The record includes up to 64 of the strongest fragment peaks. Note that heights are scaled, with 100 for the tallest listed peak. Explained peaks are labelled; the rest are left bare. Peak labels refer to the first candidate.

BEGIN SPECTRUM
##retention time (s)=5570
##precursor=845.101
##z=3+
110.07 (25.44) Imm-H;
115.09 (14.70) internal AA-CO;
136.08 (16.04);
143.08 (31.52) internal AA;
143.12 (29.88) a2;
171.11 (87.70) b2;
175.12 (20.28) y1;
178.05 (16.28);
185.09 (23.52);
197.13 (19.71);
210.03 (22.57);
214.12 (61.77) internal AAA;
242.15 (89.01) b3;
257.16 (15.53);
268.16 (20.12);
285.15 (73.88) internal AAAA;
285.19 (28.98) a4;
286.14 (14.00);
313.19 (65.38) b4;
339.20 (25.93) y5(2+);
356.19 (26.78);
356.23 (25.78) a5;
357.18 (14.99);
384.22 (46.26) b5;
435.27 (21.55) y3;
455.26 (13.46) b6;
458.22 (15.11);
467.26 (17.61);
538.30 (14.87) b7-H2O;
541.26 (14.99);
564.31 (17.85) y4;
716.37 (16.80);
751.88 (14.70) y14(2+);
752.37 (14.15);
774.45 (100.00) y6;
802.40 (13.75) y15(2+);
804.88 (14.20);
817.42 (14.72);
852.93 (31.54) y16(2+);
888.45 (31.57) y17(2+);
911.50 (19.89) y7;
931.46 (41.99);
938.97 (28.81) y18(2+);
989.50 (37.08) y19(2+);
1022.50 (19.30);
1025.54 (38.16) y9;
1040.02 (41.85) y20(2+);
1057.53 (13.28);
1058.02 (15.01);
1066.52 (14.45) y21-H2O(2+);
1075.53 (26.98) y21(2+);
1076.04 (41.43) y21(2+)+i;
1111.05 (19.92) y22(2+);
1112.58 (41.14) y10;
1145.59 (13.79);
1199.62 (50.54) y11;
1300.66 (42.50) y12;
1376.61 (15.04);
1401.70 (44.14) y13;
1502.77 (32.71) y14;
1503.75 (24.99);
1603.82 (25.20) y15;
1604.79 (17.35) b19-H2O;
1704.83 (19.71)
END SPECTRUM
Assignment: VAAAAATTTATTTTTSSGGHPLEFLR, probability 99%
Modified residues: none; Calculated monoisotopic mass: 2532.2820 Da; Explained intensity: 75%; Bond coverage: 22 of 25; Organism: Homo sapiens; Stretches of unproven order: V1-A2, F24-L25

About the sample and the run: Sample from Homo sapiens. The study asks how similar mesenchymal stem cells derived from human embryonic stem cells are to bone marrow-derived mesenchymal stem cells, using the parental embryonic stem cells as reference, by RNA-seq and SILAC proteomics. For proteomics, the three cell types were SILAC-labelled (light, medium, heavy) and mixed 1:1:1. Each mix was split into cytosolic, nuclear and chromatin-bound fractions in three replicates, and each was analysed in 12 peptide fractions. The sample: material: cultured cells; method: SILAC triplex (light, medium, heavy), Q Exactive HCD DDA; mixed cell types: embryonic stem cells, embryonic stem cell-derived MSC, bone marrow-derived MSC; extract: cytosolic protein fraction; fraction: 8. These are HCD spectra.